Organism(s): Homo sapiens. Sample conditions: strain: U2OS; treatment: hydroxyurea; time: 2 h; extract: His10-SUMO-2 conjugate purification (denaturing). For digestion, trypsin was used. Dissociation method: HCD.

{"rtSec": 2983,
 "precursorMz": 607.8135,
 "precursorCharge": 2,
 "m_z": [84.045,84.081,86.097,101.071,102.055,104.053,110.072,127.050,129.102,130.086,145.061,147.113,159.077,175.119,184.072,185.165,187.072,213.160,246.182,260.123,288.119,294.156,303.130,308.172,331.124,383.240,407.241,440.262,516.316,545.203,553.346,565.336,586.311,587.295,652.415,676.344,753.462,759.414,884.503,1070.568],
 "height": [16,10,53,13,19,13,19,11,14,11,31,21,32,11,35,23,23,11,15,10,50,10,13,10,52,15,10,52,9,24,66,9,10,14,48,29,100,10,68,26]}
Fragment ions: 84.05 immonium E-18 | 84.08 immonium K-17 | 86.10 immonium L/I | 102.06 immonium E | 104.05 immonium M | 110.07 immonium H | 129.10 y1-18 | 130.09 y1-17 | 145.06 b1 | 147.11 y1 | 159.08 GE-28 internal | 184.07 b2-18 | 185.17 VL-28 internal | 187.07 GE internal | 213.16 VL internal | 246.18 y2 | 294.16 GHV internal | 303.13 a3 | 308.17 LGH internal | 331.12 b3 | 383.24 y3 | 407.24 VLGH internal | 440.26 y4 | 545.20 b5-18 | 553.35 y5 | 652.42 y6 | 753.46 y7 | 884.50 y8 | 1070.57 y10
Putative IDs:
1. (+43.01)-TGEMTVLGHVK (firm)
Molecular formula: C51H87N15O17S; Calculated mass: 1213.6125 Da; Matched intensity: 83%; Protein: DNA-directed RNA polymerase III subunit RPC4 (POLR3D, P05423); Organism: Homo sapiens; Precursor neutral mass: 1213.612 Da; Residues the ladder does not order: G2-E3